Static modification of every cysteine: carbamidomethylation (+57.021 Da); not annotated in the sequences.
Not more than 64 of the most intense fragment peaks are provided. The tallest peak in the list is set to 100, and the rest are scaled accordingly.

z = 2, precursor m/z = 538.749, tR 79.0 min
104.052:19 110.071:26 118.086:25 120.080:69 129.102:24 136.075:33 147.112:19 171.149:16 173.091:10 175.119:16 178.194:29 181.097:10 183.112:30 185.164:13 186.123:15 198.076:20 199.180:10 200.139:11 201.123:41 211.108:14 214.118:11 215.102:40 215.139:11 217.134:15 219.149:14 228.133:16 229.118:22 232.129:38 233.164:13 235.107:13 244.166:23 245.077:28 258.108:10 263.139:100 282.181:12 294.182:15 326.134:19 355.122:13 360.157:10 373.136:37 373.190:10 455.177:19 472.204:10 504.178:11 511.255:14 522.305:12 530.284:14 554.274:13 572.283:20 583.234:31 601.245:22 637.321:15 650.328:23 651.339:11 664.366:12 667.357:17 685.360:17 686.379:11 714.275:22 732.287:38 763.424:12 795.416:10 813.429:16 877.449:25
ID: EVDEQMLNV
Estimated confidence: 0.99
Molecular formula: C44H73N11O18S; Calculated mass: 1075.4856 Da; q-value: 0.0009; Measured neutral mass: 1075.483 Da; Cleavage: one end was not made by the enzyme
Explained peaks:
104.052 → imm. M
118.086 → y1
201.123 → a2
211.108 → b2-H2O
214.118 → y2-H2O
215.102 → y2-NH3
229.118 → b2
232.129 → y2
326.134 → b3-H2O
355.122 → int(DEQ-H2O)
373.136 → int(DEQ)
373.190 → int(QML)
455.177 → b4-H2O
472.204 → int(VDEQ)
504.178 → int(DEQM)
583.234 → b5-H2O
601.245 → b5
714.275 → b6-H2O
732.287 → b6

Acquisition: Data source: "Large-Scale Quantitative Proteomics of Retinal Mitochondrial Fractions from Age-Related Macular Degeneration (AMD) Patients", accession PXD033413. In terms of species, the sample is from Homo sapiens. The sample: material: retinal pigment epithelium, organelle-enriched fraction; clinical group: early AMD (Minnesota Grading System stage 2). Proteolysis was carried out with trypsin. For these measurements the instrument was Orbitrap Fusion Lumos.